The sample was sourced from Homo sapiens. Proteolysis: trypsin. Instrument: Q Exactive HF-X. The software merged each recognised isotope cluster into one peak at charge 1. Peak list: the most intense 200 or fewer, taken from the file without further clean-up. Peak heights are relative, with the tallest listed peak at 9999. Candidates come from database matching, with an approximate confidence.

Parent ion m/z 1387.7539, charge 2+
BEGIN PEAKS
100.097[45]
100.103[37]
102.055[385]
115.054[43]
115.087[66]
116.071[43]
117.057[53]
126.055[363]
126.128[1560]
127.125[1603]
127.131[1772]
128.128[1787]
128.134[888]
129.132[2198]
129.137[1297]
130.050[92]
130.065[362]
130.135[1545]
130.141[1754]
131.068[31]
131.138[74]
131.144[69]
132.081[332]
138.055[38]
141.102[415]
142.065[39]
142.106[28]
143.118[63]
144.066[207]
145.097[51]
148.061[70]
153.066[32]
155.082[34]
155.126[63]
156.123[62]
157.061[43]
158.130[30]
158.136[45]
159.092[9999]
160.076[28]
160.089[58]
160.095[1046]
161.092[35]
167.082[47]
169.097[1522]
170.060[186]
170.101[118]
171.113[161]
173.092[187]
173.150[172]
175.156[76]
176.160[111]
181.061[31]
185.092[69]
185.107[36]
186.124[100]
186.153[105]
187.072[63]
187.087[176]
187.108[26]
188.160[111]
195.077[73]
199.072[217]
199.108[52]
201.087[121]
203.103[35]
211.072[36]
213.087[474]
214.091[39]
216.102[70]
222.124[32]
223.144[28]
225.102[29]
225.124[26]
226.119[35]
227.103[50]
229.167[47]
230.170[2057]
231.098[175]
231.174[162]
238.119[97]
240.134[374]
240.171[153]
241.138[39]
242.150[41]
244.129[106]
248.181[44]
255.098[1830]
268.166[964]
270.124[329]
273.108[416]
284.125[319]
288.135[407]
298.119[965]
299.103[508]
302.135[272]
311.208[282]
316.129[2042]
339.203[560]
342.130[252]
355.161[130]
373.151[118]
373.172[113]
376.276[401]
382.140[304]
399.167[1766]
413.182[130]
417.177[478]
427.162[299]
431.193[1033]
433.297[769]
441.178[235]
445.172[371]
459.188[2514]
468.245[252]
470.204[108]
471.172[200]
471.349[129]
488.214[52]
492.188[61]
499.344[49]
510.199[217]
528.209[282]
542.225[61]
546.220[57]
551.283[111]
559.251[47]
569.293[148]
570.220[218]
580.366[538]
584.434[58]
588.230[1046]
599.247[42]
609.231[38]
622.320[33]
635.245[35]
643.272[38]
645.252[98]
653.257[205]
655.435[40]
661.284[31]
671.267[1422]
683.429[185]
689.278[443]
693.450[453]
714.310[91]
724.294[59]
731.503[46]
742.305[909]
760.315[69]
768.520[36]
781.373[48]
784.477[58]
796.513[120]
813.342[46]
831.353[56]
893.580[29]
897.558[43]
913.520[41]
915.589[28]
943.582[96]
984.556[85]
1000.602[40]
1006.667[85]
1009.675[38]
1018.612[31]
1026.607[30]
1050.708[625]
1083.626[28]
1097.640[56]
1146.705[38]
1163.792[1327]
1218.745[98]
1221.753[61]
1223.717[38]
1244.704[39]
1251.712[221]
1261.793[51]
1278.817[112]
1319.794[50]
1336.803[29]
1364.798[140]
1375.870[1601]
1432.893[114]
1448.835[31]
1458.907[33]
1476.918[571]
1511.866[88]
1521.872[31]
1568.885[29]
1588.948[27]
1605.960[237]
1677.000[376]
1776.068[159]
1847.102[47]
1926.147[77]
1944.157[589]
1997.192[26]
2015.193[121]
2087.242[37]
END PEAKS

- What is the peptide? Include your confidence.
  {"[+42.0106]-TEWETAAPAVAETPDIK[+229.1629]LFGK[+229.1629]": "99%"}

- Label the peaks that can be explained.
    102.055 imm E
  116.071 a1
  126.128 tag reporter
  127.125 tag reporter
  127.131 tag reporter
  128.128 tag reporter
  128.134 tag reporter
  129.132 tag reporter
  129.137 tag reporter
  130.135 tag reporter
  130.141 tag reporter
  131.138 tag reporter
  131.144 tag reporter
  141.102 int. AP-CO
  142.106 int. AP-CO isotope
  143.118 int. AV-CO
  144.066 b1
  145.097 int. TA-CO
  155.082 int. TA-H2O
  159.092 imm W
  160.095 imm W isotope
  169.097 int. AP
  170.101 int. AP isotope
  171.113 int. AV
  173.092 int. TA
  185.092 int. PD-CO
  199.108 int. TP
  201.087 int. AE
  203.103 int. ET-CO
  213.087 int. PD
  214.091 int. PD isotope
  226.119 int. TAA-H2O
  230.170 intact tag
  231.098 int. ET
  231.174 intact tag isotope
  240.134 int. AAP
  241.138 int. AAP isotope
  242.150 int. AVA
  244.129 int. TAA
  255.098 b2-H2O
  268.166 int. PAV
  273.108 b2
  284.125 int. ETA-H2O
  288.135 int. EW-CO
  298.119 int. EW-H2O
  302.135 int. ETA
  316.129 int. EW
  339.203 int. APAV
  373.172 int. ETAA
  376.276 y1
  399.167 int. WET-H2O
  417.177 int. WET
  427.162 int. EWE-H2O
  431.193 a3
  433.297 y2
  441.178 b3-H2O
  445.172 int. EWE
  459.188 b3
  468.245 int. PAVAE
  471.349 int. IK[+229.1629]
  488.214 int. WETA
  546.220 int. EWET
  569.293 int. PAVAET
  570.220 b4-H2O
  580.366 y3
  584.434 int. IK[+229.1629]L
  588.230 b4
  661.284 a5
  671.267 b5-H2O
  683.429 int. PDIK[+229.1629]
  689.278 b5
  693.450 y4
  731.503 int. IK[+229.1629]LF
  742.305 b6-H2O
  760.315 b6
  796.513 int. PDIK[+229.1629]L
  813.342 b7-H2O
  831.353 b7
  943.582 int. PDIK[+229.1629]LF
  1050.708 y5
  1163.792 y6
  1251.712 y19^2
  1261.793 y7-NH3
  1278.817 y7
  1375.870 y8
  1458.907 y9-H2O
  1476.918 y9
  1588.948 y10-NH3
  1605.960 y10
  1677.000 y11
  1776.068 y12
  1847.102 y13
  1926.147 y14-H2O
  1944.157 y14
  1997.192 y15-H2O
  2015.193 y15

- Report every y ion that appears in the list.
  y1, y2, y3, y4, y5, y6, y7, y8, y9, y10, y11, y12, y13, y14, y15 and y19.

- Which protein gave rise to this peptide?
  Small ribosomal subunit protein uS7 (RPS5, P46782), residues 2 to 22.

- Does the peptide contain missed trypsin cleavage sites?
  1: after K17.